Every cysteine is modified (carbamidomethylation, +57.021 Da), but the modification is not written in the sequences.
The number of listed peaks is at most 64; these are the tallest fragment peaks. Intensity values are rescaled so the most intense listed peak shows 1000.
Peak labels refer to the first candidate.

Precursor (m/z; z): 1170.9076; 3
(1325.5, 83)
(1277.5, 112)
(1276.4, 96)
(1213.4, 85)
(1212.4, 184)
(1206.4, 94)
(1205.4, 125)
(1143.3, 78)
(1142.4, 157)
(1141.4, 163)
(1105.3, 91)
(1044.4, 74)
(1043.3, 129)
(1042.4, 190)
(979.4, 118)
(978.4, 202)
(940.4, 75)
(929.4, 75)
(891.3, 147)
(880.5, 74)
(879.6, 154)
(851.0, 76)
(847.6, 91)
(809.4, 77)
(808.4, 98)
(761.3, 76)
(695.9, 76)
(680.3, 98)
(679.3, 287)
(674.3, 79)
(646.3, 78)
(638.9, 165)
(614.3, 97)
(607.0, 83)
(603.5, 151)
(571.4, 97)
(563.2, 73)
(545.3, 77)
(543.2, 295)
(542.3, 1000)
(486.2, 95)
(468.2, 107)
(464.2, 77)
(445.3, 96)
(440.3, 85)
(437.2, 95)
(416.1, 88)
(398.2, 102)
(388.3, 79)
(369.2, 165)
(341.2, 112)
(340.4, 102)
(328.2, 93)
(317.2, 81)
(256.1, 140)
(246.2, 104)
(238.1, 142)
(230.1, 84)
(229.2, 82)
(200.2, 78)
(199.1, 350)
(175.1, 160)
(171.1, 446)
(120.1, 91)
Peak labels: imm F 120.1 | a_2 171.1 | y_1 175.1 | b_2 199.1 | y_2-NH3 229.2 | y_2 246.2 | y_3 317.2 | b_3 328.2 | y_7++ 340.4 | y_4 388.3 | y_5 445.3 | b_5-H2O 468.2 | b_5 486.2 | y_6 542.3 | y_6 13C 543.2 | y_11++ 603.5 | b_6 614.3 | y_12++ 638.9 | b_11++ 646.3 | y_7 679.3 | y_7 13C 680.3 | b_7 761.3 | y_8 808.4 | y_16++ 851.0 | y_17++ 879.6 | y_18++ 929.4 | y_10 1042.4 | y_10 13C 1043.3 | y_11 1205.4 | y_11 13C 1206.4 | y_12 1276.4
Call: VVEGTQFECLKDTFVGPTLIAYSM[+15.9949]EHPGAAAR
Conf.: 99%
PTMs: oxidation on M24 | Chemical formula: C155H240N40O49S2 | Monoisotopic mass: 3509.6959 Da | Precursor mass error: +1.4 ppm | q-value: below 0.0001 | Order taken from the database: G4-T5, E8-K11, D12-F14, P17-I20, S23-M24

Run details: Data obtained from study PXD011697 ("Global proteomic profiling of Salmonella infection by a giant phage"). Organism: Salmonella phage SPN3US. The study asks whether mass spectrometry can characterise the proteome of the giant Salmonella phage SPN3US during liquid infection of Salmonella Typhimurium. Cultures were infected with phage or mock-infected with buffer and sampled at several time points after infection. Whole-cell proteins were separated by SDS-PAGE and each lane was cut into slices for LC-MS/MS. Cleavage enzyme: trypsin. Acquisition instrument: Orbitrap Fusion Lumos. The fragment scans are low resolution (about ±0.5 m/z).